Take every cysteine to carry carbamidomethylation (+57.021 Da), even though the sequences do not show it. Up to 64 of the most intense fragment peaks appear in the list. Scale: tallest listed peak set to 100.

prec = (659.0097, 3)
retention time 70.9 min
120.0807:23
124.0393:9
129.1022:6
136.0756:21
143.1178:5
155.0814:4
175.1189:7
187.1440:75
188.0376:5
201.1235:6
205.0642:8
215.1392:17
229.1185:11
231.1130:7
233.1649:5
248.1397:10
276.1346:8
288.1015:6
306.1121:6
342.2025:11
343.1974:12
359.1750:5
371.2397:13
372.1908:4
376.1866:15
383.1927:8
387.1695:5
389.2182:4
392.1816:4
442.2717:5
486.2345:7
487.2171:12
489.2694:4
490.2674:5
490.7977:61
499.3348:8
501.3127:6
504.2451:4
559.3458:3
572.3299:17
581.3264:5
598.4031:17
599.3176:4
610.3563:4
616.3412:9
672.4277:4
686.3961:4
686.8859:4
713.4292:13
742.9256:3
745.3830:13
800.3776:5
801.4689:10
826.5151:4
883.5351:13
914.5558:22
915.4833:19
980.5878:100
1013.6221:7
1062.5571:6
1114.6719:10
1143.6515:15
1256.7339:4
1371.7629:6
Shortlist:
* DKEEALNLFGLEDVNLR, 90%
Modifications: none | Molecular formula: C86H139N23O30 | Theoretical neutral mass: 1974.0058 Da | Precursor mass error: +0.7 ppm | Cleavages seen: 7 of 16 | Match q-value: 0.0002 | From protein: PhoH-like protein (GQ588_03310, A0A857DGU7) | Position in protein: 11-27 | Organism: Dehalobacter restrictus | Observed mass: 1974.007 Da
Peaks accounted for: [(120.0807, "immonium F"), (915.4833, "y8"), (745.3830, "y6"), (616.3412, "y5"), (175.1189, "y1"), (1062.5571, "y9"), (501.3127, "y4"), (800.3776, "b7"), (599.3176, "y5-17"), (392.1816, "b7-17(2+)")]
Probable co-eluting peptide: TIQFLDLYPGLDVKPVR [z=3] - b2 215.1392, b3 343.1974, y3 371.2397, b4 490.2674, y4 499.3348, y5 598.4031, y6 713.4292, y7 826.5151, y8 883.5351, y9 980.5878, y10 1143.6515, y11 1256.7339, y12 1371.7629

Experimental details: Biological source: Dehalobacter restrictus. Protease: trypsin. Peptides were fragmented with HCD and the spectra were recorded on Orbitrap Exploris 480.